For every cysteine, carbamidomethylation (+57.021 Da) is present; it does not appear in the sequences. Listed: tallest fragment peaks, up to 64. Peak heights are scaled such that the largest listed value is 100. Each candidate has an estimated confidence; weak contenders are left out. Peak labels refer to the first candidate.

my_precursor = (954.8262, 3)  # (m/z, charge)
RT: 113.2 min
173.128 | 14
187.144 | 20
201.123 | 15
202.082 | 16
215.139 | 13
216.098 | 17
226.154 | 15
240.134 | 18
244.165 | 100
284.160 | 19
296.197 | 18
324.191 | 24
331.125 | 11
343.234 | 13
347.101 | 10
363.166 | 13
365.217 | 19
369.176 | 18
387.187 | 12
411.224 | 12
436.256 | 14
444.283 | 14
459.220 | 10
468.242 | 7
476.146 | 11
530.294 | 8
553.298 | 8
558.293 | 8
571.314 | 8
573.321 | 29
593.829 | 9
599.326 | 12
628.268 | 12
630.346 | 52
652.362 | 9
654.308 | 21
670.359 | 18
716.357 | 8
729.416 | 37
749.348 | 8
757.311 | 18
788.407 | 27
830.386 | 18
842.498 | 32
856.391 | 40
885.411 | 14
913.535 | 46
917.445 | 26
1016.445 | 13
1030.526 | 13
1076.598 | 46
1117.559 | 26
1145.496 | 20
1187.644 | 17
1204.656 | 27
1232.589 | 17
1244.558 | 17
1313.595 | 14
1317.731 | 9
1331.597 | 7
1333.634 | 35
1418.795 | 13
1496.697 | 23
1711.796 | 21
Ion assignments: y2 = 244.165 | y6 = 630.346 | y10 = 1076.598 | y9 = 913.535 | y7 = 729.416 | y8 = 842.498 | y5 = 573.321 | y11 = 1204.656 | internal IT-28 = 187.144 | b10 = 1145.496 | b6 = 670.359 | b7 = 830.386 | b11 = 1244.558 | y11-17 = 1187.644 | internal SI = 201.123 | y2-18 = 226.154 | internal SI-28 = 173.128 | y4 = 444.283 | b12-18 = 1313.595 | internal IT = 215.139 | y3 = 343.234 | b9 = 1016.445 | internal QYA = 363.166 | y13 = 1418.795 | internal VGET = 387.187 | b5 = 599.326 | internal CGEE = 476.146 | internal CGE = 347.101 | y12 = 1317.731 | y11-18^2 = 593.829 | y10-17^2 = 530.294 | b12 = 1331.597
Sequence: MEKPLACGEEVSITIQYAIVGETVPK
Conf.: 0.99
Competing matches: none found
Calculated mass: 2861.4555 Da; Intensity explained: 56%; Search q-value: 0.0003; Measured neutral mass: 2861.457 Da; Residues the ladder does not order: M1-L5, G8-E9, P25-K26

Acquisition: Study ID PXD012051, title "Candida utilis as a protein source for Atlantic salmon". The sample analysed here came from Salmo salar. The sample: material: blood plasma. The proteins had been digested by trypsin. The instrument used was Q Exactive.